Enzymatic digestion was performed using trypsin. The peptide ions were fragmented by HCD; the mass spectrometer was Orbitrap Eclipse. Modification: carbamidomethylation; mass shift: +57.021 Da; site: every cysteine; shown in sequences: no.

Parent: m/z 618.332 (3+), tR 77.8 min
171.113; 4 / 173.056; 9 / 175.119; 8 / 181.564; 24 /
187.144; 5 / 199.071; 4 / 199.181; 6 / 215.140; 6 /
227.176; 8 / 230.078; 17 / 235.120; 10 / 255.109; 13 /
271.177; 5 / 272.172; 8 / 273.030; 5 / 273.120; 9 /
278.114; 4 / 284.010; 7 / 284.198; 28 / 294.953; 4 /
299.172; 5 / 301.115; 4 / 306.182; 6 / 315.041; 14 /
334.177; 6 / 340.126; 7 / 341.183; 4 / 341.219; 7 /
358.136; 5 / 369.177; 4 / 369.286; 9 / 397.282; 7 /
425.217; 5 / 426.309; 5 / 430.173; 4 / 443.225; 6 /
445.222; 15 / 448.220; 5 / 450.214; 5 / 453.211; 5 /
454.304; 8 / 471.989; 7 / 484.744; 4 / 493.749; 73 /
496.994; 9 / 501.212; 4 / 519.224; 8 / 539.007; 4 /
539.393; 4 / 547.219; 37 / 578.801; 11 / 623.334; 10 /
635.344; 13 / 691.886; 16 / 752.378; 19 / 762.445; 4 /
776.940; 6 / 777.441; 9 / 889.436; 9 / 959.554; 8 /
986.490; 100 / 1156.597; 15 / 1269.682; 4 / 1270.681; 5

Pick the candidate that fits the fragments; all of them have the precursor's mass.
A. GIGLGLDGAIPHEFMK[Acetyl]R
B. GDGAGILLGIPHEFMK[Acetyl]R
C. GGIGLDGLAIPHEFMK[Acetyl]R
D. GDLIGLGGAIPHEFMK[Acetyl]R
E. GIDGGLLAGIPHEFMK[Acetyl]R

It is B, GDGAGILLGIPHEFMK[Acetyl]R.

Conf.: 0.99
What each peak is: 171.113 -> GI internal; 173.056 -> b(2); 175.119 -> y(1); 199.181 -> IL-CO internal; 227.176 -> IL internal; 230.078 -> b(3); 235.120 -> PH internal; 273.120 -> a(4); 284.198 -> GIL internal; 299.172 -> GAGI internal; 301.115 -> b(4); 340.126 -> b(5)-H2O; 358.136 -> b(5); 397.282 -> GILL internal; 445.222 -> y(6)(2+); 453.211 -> b(6)-H2O; 484.744 -> y(7)-H2O(2+); 493.749 -> y(7)(2+); 578.801 -> y(9)(2+); 623.334 -> y(4); 635.344 -> y(10)(2+); 691.886 -> y(11)(2+); 752.378 -> y(5); 776.940 -> y(13)(2+); 777.441 -> y(13)(2+) isotope; 889.436 -> y(6); 986.490 -> y(7); 1156.597 -> y(9); 1269.682 -> y(10); 1270.681 -> y(10) isotope